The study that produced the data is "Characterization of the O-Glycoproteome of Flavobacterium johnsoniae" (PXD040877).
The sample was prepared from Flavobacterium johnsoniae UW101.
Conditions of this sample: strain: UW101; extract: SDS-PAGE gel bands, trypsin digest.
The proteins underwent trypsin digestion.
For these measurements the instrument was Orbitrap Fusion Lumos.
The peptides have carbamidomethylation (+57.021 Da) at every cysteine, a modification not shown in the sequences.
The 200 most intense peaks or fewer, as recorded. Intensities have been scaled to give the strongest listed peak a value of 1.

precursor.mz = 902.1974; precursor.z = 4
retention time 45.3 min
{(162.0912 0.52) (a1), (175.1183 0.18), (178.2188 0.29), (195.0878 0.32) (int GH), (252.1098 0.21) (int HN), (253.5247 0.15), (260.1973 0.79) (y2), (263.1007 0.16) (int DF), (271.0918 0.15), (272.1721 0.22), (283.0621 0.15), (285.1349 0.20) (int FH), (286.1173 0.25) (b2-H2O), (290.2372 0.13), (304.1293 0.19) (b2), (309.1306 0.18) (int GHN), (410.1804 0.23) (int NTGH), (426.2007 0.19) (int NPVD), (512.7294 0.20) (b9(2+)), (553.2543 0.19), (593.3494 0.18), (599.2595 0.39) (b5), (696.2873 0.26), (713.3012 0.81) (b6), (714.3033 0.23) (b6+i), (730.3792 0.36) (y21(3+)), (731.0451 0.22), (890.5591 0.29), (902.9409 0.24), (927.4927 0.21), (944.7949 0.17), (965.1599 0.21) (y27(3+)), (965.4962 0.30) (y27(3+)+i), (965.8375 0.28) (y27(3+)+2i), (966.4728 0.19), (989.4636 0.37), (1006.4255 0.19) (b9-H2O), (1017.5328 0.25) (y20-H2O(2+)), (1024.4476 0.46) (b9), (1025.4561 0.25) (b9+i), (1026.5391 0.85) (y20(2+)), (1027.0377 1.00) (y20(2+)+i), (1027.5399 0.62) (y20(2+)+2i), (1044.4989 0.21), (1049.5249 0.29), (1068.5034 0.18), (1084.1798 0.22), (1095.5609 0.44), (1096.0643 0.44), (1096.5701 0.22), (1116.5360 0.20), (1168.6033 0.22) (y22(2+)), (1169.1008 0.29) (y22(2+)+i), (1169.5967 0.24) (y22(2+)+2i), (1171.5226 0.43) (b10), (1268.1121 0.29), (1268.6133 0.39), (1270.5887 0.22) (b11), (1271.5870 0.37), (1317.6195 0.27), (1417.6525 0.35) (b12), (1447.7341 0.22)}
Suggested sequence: [Acetyl]-FNTGHNPVDFVFHGGSGSTLEEIREGISYGVIK
Assignment confidence: outside chance
Other candidates: none in contention
Neutral mass: 3604.760 Da